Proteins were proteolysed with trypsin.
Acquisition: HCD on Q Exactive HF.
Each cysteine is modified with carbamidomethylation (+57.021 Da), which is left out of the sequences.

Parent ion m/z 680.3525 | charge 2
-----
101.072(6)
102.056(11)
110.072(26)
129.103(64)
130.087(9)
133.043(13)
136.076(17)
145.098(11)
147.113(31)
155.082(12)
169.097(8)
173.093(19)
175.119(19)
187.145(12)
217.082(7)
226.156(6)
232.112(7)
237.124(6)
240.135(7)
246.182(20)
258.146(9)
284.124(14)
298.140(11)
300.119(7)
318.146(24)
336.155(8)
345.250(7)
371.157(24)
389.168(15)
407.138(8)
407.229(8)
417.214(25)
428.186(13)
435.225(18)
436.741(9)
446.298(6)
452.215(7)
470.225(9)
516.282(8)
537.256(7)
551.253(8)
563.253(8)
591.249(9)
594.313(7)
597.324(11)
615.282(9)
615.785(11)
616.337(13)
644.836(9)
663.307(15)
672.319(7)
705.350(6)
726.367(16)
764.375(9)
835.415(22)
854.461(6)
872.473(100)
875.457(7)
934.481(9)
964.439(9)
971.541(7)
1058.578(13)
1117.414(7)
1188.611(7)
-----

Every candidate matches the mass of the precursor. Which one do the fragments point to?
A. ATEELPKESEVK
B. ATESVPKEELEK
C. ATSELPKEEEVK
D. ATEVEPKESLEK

ATESVPKEELEK, listed as B. Series b and y, matched ions: 6 for A, 9 for B, 7 for C and 5 for D.

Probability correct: 0.99
Fragment assignments:
mz,ion
147.113,y1
872.473,y7
436.741,y7^2
971.541,y8
1058.578,y9
594.313,y10^2
644.836,y11^2
173.093,b2
389.168,b4
129.103,y1-H2O
130.087,y1-NH3
258.146,y2-H2O
854.461,y7-H2O
155.082,b2-H2O
284.124,b3-H2O
371.157,b4-H2O
470.225,b5-H2O
145.098,a2
597.324,internal-PKEEL
726.367,internal-PKEELE
102.056,E immonium